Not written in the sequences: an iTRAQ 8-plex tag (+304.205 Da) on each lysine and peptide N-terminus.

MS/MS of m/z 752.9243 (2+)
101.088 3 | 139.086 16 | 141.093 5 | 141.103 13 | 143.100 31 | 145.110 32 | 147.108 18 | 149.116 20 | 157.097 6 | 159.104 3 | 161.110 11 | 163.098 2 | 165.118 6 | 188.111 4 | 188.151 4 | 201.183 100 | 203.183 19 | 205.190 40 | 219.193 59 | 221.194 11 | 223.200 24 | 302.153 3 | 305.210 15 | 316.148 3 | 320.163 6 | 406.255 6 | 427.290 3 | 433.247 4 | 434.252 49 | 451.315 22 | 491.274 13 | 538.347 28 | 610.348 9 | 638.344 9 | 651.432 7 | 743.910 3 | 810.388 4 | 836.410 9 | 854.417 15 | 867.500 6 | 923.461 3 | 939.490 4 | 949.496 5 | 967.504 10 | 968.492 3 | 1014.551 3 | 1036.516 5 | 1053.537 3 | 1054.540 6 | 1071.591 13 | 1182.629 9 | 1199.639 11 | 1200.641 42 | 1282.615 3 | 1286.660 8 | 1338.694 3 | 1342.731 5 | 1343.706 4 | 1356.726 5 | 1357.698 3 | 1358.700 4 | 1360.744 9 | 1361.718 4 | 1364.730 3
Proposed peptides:
* EGFDTISK (confidence 99%)
Molecular formula: C53[13C]14H109N15[15N]2O21 | Calculated mass: 1503.8394 Da | Precursor mass error: -3.6 ppm | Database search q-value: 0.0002 | Neutral mass: 1503.834 Da | Order not fixed by the main ion series: D4-T5
Peaks accounted for: cleaved tag 305.210, a1 406.255, b1 434.252, y1 451.315, b2 491.274, y2 538.347, a3 610.348, b3 638.344, y3 651.432, precursor-H2O²⁺ 743.910, b5-H2O 836.410, b5 854.417, y5 867.500, b6-H2O 949.496, b6 967.504, b7-H2O 1036.516, b7 1054.540, y7 1071.591

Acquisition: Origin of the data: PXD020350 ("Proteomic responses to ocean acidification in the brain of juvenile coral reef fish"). Species sampled: Acanthochromis polyacanthus. Sample details: material: whole brain; time: juvenile, 5 weeks old; extract: protein, tryptic peptides, SCX fractionated; mixed channels: control and elevated CO2 (short-term, long-term, inter-generational) for sensitive and tolerant parental phenotypes. Digest: trypsin. Instrument used: Q Exactive HF.